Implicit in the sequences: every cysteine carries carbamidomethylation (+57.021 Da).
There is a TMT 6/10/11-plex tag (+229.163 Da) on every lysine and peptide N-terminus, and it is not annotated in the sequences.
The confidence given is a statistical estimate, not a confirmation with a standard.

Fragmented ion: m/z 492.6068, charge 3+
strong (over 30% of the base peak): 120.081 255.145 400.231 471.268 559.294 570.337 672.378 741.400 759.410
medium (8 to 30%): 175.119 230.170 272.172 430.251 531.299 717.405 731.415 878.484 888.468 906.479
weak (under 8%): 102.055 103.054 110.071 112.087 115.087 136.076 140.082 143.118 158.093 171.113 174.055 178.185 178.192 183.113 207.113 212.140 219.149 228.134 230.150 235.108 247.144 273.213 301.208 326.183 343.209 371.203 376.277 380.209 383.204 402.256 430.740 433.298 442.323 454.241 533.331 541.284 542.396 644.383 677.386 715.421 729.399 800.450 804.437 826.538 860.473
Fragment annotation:
* 175.119 = y1+ +R
* 272.172 = y2+ +P
* 343.209 = y3+ +A
* 400.231 = y4+ +G
* 471.268 = y5+ +A
* 570.337 = y6+ +V
* 717.405 = y7+ +F
* 804.437 = y8+ +S
* 301.208 = b1+ +A
* 430.251 = b2+ +E
* 559.294 = b3+ +E
* 672.378 = b4+ +L
* 759.410 = b5+ +S
* 906.479 = b6+ +F
* 158.093 = y1-NH3+
* 255.145 = y2-NH3+
* 326.183 = y3-NH3+
* 383.204 = y4-NH3+
* 454.241 = y5-NH3+
* 541.284 = b3-H2O+
* 741.400 = b5-H2O+
* 888.468 = b6-H2O+
* 273.213 = a1+
* 402.256 = a2+
* 531.299 = a3+
* 644.383 = a4+
* 731.415 = a5+
* 878.484 = a6+
* 143.118 = internal VA-CO
* 171.113 = internal VA
* 207.113 = internal SF-CO
* 219.149 = internal FV-CO
* 228.134 = internal VAG
* 235.108 = internal SF
* 247.144 = internal FV
* 102.055 = E immonium
* 112.087 = R-NH3 immonium
* 120.081 = F immonium
* 230.170 = intact tag
Proposed peptide: AEELSFVAGAPR - 99%
PTMs: only the fixed ones | Error: +0.2 ppm | Intensity explained: 91% | Protein: Integrin alpha-7 (ITGA7, Q13683) | Order not shown by the fragments: none

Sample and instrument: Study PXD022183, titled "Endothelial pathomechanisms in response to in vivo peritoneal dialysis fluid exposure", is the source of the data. Organism: Homo sapiens. Protein cleavage by trypsin. MS/MS on Q Exactive, fragmentation by HCD.